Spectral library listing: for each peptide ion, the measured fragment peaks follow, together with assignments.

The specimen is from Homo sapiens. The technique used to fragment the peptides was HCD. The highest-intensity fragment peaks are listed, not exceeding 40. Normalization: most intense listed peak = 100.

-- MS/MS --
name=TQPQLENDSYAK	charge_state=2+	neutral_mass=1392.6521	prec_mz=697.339
119.083 23
129.104 3 y_1-H2O
147.114 2 y_1
169.062 1
178.051 2
192.947 1
195.078 16
198.125 3 int. QP-CO
202.120 3 a_2
212.104 2 b_2-H2O
218.152 2 y_2
226.120 27 int. QP
230.115 38 b_2
262.591 1
277.926 2
279.456 1
284.011 2
339.205 6 int. PQL
356.887 1
374.895 3
381.219 2 y_3
441.863 11
468.249 12 y_4
525.249 5 y_9-H2O²⁺
534.275 12
545.270 2
574.273 11 y_10-NH3²⁺
582.784 100 y_10²⁺
586.220 2
614.671 2
826.364 15 y_7
939.451 35 y_8
1045.574 3
1067.517 10 y_9
1147.540 3 y_10-NH3
1164.562 87 y_10
1291.833 2
Confidence: confident, 99%

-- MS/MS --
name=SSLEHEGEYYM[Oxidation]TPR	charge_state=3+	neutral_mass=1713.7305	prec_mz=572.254
110.072 10 imm. H
120.082 10
129.067 10
136.077 100 imm. Y
147.078 24 a_2
175.073 18 b_2
175.120 8 y_1
221.130 9
249.100 7 int. EH-H2O
267.111 15 int. EH
272.174 20 y_2
299.141 8
329.196 7
342.165 14 y_5²⁺
373.222 32 y_3
380.196 7 int. LEH
453.177 7 int. EHEG
456.260 31 y_4-CH4SO
502.251 8 y_4-H2O
502.724 8
520.259 64 y_4
554.265 7 b_5
619.325 23 y_5-CH4SO
649.782 21 y_10²⁺
683.320 47 y_5
695.305 7
705.296 7 y_11-H2O²⁺
714.301 7 y_11²⁺
740.327 9 b_7
767.400 12
770.846 23 y_12²⁺
782.381 10
814.364 10 y_13²⁺
846.387 16 y_6
851.359 8 b_8-H2O
869.370 49 b_8
896.443 16
1014.430 8 b_9-H2O
1032.439 45 b_9
1161.497 10 y_9
Confidence: confident, 99%

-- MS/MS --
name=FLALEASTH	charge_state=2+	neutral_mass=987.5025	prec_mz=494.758
110.072 13 imm. H
119.050 7
120.081 93 imm. F
123.045 6
136.076 64
147.045 5
156.077 46 y_1
157.134 13 int. LA-CO
165.055 42
182.081 69
185.129 15 int. LA
216.098 6
226.083 4
233.165 100 a_2
239.114 7 y_2-H2O
243.134 11 int. LE
244.093 22
253.119 11
257.125 20 y_2
261.160 50 b_2
270.109 4
308.136 4
312.155 4
314.172 10 int. ALE
330.167 5
332.197 16 b_3
344.158 17 y_3
357.178 16
362.134 9
385.208 5 int. ALEA
415.195 20 y_4
486.218 5
526.227 11 y_5-H2O
544.237 27 y_5
555.252 5
573.250 4
657.321 28 y_6
710.348 5 y_7-H2O
728.359 68 y_7
841.441 6 y_8
Confidence: confident, 99%

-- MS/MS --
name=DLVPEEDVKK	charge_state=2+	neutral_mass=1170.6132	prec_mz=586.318
129.107 10
130.091 4
147.118 6
175.125 4
187.150 5
201.109 4
201.130 44
202.114 7
227.106 5 int. PE
229.100 4
229.122 65 b_2
272.178 3
275.212 4 y_2
284.193 3
301.137 3
328.192 6 b_3
356.154 3
371.234 44
374.282 4 y_3
396.266 7
414.277 51
422.730 33 y_7²⁺
469.213 3
471.179 12 int. PEED
472.272 6
485.370 3
487.218 3
521.759 3
542.255 5
566.324 3
568.283 4
570.249 11 int. PEEDV
618.354 6 y_5
695.369 3
698.344 7 int. PEEDVK
747.399 5 y_6
826.439 4 y_7-H2O
844.453 100 y_7
943.524 7 y_8
1027.564 3
Confidence: confident, 99%